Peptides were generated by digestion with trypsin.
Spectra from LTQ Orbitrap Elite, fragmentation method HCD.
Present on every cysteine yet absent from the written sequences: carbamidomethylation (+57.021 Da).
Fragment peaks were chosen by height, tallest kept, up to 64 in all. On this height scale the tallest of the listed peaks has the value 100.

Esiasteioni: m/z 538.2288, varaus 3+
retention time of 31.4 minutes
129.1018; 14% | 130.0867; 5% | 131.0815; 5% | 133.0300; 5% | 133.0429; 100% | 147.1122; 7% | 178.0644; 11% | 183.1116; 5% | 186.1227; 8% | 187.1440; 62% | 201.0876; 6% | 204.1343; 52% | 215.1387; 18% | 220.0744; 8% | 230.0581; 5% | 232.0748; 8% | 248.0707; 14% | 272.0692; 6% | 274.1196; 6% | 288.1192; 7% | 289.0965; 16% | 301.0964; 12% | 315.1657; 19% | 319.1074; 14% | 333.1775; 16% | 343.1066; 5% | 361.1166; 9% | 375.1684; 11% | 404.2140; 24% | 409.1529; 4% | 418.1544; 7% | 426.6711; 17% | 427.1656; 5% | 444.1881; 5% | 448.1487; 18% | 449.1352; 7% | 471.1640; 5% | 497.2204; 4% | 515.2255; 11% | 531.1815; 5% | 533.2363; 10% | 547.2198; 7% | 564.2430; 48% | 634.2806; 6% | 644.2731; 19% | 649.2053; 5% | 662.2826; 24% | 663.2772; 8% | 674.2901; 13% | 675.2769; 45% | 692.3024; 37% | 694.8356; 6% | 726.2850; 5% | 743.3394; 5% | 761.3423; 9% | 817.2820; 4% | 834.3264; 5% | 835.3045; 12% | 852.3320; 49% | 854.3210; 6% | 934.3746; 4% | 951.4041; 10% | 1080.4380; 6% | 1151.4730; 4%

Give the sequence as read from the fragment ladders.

Precursor: m/z 538.2288; charge: 3+; neutral mass: 1611.665 Da.

Starting from water plus a proton (19.018), the y series reads from the C-terminus:
y1 147.1122: +128.0944 = K
y2 204.1343: +57.0221 = G
y3 333.1775: +129.0432 = E
y4 404.2140: +71.0365 = A
y5 564.2430: +160.0290 = C(+57.02)
y6 692.3024: +128.0594 = Q
y7 852.3320: +160.0296 = C(+57.02)
y8 951.4041: +99.0721 = V
y9 1080.4380: +129.0339 = E
y10 1151.4730: +71.0350 = A
Subtract the last y ion from the whole peptide (MH+): 461.20 = an unassigned stretch

From the N-terminus, the b series, with one proton (1.007) as its origin:
b2 215.1387: +214.1314 = a gap consistent with L/I + T
b3 375.1684: +160.0297 = C(+57.02)
b5 533.2363: +158.0679 = a gap consistent with A + S, or G + T
b6 662.2826: +129.0463 = E
b7 761.3423: +99.0597 = V

From b 375.1684, y 1151.4730 and the neutral mass: 87.04 = S

Combined: <gap 214.1314>CSAEVCQCAEGK. These steps give only the mass of each gap.

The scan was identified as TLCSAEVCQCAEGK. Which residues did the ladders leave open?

TL weighs 214.132, for the gap of 214.1314.
Whole peptide: calculated 1611.669 Da, measured 1611.665.

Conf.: 99%
Ions assigned: 129.1018 is y1-H2O; 130.0867 is y1-NH3; 133.0429 is imm(C(cam)); 147.1122 is y1; 186.1227 is y2-H2O; 187.1440 is a2; 201.0876 is int(AE); 204.1343 is y2; 215.1387 is b2; 220.0744 is int(CS-CO); 230.0581 is int(CS-H2O); 232.0748 is int(CA); 248.0707 is int(CS); 274.1196 is int(LC); 288.1192 is int(SAE); 289.0965 is int(CQ); 301.0964 is int(CSA-H2O); 315.1657 is y3-H2O; 319.1074 is int(CSA); 333.1775 is y3; 343.1066 is int(CAE-H2O); 361.1166 is int(CAE); 375.1684 is b3; 404.2140 is y4; 418.1544 is y7-NH3 2+; 426.6711 is y7 2+; 444.1881 is b4-H2O; 448.1487 is int(CSAE); 515.2255 is b5-H2O; 533.2363 is b5; 547.2198 is y5-NH3; 564.2430 is y5; 634.2806 is a6; 644.2731 is b6-H2O; 662.2826 is b6; 674.2901 is y6-H2O; 675.2769 is y6-NH3; 692.3024 is y6; 743.3394 is b7-H2O; 761.3423 is b7; 834.3264 is y7-H2O; 835.3045 is y7-NH3; 852.3320 is y7; 934.3746 is y8-NH3; 951.4041 is y8; 1080.4380 is y9; 1151.4730 is y10